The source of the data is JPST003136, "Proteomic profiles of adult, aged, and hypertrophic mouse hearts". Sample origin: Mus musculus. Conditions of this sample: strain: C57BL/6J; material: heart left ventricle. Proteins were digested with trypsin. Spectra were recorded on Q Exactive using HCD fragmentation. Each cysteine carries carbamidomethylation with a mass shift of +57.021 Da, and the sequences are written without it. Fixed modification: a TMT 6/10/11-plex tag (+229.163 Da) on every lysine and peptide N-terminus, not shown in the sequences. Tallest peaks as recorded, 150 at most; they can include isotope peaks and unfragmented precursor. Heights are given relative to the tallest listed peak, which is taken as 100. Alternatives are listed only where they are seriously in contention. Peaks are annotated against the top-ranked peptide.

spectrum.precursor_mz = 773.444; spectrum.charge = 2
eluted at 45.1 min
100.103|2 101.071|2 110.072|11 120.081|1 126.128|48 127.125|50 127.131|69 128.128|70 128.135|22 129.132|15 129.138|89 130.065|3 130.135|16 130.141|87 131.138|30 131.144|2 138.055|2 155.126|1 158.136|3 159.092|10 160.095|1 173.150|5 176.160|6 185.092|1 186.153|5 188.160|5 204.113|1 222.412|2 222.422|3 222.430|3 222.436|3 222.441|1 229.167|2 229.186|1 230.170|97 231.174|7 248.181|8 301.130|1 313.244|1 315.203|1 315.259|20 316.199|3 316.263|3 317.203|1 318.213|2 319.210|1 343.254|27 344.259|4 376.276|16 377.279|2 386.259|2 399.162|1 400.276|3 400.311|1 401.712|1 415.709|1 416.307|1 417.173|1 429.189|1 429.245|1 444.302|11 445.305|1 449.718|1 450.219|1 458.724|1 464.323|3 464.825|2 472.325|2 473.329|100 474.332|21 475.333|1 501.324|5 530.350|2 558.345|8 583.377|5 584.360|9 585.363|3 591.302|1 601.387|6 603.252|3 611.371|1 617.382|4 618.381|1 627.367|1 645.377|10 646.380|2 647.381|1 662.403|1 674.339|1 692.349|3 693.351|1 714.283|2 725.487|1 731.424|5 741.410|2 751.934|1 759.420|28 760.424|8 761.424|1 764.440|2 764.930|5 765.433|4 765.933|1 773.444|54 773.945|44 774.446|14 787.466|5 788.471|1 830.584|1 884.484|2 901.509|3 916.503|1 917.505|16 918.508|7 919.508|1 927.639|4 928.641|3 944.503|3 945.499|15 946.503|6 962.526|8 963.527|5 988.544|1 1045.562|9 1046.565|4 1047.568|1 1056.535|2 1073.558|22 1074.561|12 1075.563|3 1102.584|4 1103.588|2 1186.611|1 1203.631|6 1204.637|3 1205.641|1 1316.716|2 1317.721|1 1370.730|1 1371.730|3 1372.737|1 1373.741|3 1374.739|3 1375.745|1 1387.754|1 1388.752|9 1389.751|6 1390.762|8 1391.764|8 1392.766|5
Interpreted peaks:
ion	m/z
y(1) +K	376.276
y(2) +P	473.329
y(3) +Q	601.387
y(4) +W	787.466
y(5) +N	901.509
y(6) +S	988.544
y(7) +G	1045.562
y(8) +G	1102.584
y(9) +T	1203.631
b(1) +L	343.254
b(2) +T	444.302
b(3) +G	501.324
b(4) +G	558.345
b(5) +S	645.377
b(6) +N	759.420
b(7) +W	945.499
b(8) +Q	1073.558
y(3)-H2O	583.377
y(3)-NH3	584.360
y(5)-NH3	884.484
y(9)-NH3	1186.611
b(5)-H2O	627.367
b(6)-H2O	741.410
b(8)-NH3	1056.535
a(1)	315.259
a(2)	416.307
a(4)	530.350
a(5)	617.382
a(6)	731.424
a(7)	917.505
p-H2O++	764.440
p-NH3++	764.930
p++	773.444
int NW	301.130
int NWQ	429.189
imm. Q	101.071
imm. W	159.092
cleaved tag	230.170
reporter	126.128
reporter	127.125
reporter	127.131
reporter	128.128
reporter	128.135
reporter	129.132
reporter	129.138
reporter	130.135
reporter	130.141
reporter	131.138
reporter	131.144
imm. W isotope	160.095
cleaved tag isotope	231.174
a(1) isotope	316.263
b(1) isotope	344.259
y(1) isotope	377.279
b(2) isotope	445.305
y(2) isotope	474.332
y(2) 2nd isotope	475.333
y(3)-NH3 isotope	585.363
a(5) isotope	618.381
b(5) isotope	646.380
b(5) 2nd isotope	647.381
b(6) isotope	760.424
b(6) 2nd isotope	761.424
p-NH3++ isotope	765.433
p-NH3++ 2nd isotope	765.933
p++ isotope	773.945
p++ 2nd isotope	774.446
y(4) isotope	788.471
a(7) isotope	918.508
a(7) 2nd isotope	919.508
b(7) isotope	946.503
y(7) isotope	1046.565
y(7) 2nd isotope	1047.568
b(8) isotope	1074.561
b(8) 2nd isotope	1075.563
y(8) isotope	1103.588
y(9) isotope	1204.637
y(9) 2nd isotope	1205.641
Possible peptides:
1. LTGGSNWQPK, 0.99
Elemental formula: C64[13C]8H114N16[15N]2O19
Calculated mass: 1544.8717 Da
Explained intensity: 86%
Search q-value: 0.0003
Taxon: Mus musculus
Order not fixed by the main ion series: none